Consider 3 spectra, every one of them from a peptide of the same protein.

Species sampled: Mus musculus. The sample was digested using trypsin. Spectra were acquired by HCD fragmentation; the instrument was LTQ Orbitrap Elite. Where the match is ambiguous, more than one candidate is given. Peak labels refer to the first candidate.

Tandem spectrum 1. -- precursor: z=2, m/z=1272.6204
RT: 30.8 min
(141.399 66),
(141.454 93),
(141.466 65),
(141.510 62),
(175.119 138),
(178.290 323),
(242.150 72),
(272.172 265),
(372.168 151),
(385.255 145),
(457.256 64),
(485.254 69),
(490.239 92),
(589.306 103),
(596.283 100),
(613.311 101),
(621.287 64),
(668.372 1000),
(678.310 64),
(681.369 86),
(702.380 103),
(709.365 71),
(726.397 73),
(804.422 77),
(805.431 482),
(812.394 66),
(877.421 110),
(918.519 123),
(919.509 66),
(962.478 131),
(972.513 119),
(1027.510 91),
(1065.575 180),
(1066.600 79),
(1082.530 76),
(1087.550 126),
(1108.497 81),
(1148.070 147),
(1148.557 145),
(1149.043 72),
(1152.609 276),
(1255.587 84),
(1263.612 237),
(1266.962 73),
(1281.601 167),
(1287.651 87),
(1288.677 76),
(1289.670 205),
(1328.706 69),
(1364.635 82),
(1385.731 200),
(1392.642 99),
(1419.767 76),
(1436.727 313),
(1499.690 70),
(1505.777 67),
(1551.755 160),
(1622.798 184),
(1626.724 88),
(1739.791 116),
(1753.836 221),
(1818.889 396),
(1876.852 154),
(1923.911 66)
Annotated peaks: 175.119 y1, 242.150 int(LQ), 272.172 y2, 372.168 int(FHS), 385.255 y3, 485.254 int(HSFI), 621.287 b5, 668.372 y6, 678.310 b6, 805.431 y7, 877.421 y15++, 918.519 y8, 962.478 y17++, 1065.575 y9, 1082.530 y19-NH3++, 1108.497 b10, 1152.609 y10, 1255.587 b11, 1263.612 parent-H2O++, 1289.670 y11, 1364.635 a12, 1392.642 b12, 1436.727 y12, 1551.755 y13, 1622.798 y14, 1626.724 b14, 1739.791 b15, 1753.836 y15, 1876.852 b16
Peptide candidates:
1) YSLQEGIMADFHSFIHPGEIPR	99%

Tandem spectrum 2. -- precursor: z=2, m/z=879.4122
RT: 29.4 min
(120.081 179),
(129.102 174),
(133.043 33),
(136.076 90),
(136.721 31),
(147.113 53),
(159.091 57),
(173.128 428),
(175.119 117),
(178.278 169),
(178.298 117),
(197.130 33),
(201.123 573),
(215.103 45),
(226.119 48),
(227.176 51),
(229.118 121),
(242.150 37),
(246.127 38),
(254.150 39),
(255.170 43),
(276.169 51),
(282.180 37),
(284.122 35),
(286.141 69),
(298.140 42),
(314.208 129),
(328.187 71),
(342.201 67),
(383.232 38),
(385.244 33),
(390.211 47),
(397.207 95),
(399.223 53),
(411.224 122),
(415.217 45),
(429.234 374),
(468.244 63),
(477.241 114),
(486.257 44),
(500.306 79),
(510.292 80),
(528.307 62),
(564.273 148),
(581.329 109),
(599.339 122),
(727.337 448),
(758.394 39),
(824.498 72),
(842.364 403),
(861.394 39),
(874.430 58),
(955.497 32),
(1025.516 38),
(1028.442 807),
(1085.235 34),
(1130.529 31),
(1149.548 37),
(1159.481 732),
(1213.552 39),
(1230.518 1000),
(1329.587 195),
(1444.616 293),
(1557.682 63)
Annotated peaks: 136.076 immonium Y, 159.091 immonium W, 173.128 a2, 175.119 y1, 201.123 b2, 215.103 int(DV), 227.176 int(LL), 229.118 int(LD), 276.169 y2, 286.141 int(DVA), 314.208 b3, 328.187 int(LDV), 342.201 int(LLD), 390.211 y3, 399.223 int(LDVA), 411.224 b4-H2O, 429.234 b4, 477.241 y4, 500.306 a5, 510.292 b5-H2O, 528.307 b5, 564.273 y5, 581.329 b6-H2O, 599.339 b6, 727.337 y6, 842.364 y7, 1028.442 y8, 1159.481 y9, 1230.518 y10, 1329.587 y11, 1444.616 y12
Peptide candidates:
1) SLLDVAMWDYSSNTR	99%

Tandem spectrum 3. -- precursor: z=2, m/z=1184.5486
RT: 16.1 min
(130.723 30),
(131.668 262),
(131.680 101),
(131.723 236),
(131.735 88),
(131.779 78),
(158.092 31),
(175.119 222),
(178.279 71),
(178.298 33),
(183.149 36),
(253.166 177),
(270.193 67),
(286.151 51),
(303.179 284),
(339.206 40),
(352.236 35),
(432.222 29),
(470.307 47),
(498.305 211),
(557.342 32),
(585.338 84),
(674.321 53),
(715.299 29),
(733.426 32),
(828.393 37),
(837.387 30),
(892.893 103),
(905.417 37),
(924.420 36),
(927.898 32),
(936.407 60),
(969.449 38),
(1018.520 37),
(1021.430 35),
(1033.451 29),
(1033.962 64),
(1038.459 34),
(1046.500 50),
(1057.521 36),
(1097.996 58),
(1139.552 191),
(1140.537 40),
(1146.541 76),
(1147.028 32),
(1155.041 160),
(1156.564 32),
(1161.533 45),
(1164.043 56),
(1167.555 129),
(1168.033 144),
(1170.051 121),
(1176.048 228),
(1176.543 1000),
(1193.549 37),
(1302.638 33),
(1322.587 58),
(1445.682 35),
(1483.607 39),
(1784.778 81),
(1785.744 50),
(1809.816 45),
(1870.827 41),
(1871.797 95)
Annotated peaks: 158.092 y1-NH3, 175.119 y1, 253.166 b2-NH3, 270.193 b2, 286.151 y2-NH3, 303.179 y2, 352.236 b3-NH3, 432.222 y3, 470.307 a4, 498.305 b4, 557.342 a5, 585.338 b5, 674.321 y5, 837.387 y6, 924.420 y7, 1018.520 a9, 1021.430 y8-NH3, 1038.459 y8, 1046.500 b9, 1176.048 parent-NH3++, 1322.587 y10
Peptide candidates:
1) LRVESPGFC[Carbamidomethyl]HFNSYNQEQR	99%

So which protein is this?
Protein maelstrom homolog (Mael, Q8BVN9).

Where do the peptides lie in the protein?
YSLQEGIMADFHSFIHPGEIPR (144-165), SLLDVAMWDYSSNTR (268-282), LRVESPGFCHFNSYNQEQR (349-367).

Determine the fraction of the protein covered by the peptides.
Sequence coverage is 13% (56 of 434 residues).